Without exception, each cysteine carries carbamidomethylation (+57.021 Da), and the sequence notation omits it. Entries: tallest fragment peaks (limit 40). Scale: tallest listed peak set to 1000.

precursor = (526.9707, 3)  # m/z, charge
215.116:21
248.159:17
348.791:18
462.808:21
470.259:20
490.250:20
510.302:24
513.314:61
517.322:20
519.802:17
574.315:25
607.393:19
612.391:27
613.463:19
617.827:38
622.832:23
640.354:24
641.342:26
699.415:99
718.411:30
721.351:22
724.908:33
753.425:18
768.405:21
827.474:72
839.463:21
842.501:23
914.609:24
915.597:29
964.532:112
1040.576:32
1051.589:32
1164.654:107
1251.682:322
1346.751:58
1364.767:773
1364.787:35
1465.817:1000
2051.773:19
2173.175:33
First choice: ITLSK(lac)HQSVQLPR (fair, 75%); other (speculative, 25%)
Neutral mass: 1577.890 Da
Assigned peaks:
y4+	513.31
y9-NH3++	574.32
y10-NH3++	617.83
y6+	699.42
y7+	827.47
y8+	964.53
y9+	1164.65
y10+	1251.68
y11-H2O+	1346.75
y11+	1364.77
y12+	1465.82

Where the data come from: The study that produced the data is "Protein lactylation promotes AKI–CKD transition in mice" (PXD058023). Material from Mus musculus was analysed. The sample: material: kidney. The proteins had been digested by trypsin. MS used: timsTOF Pro. Note that fragments of known charge are reported as if singly charged.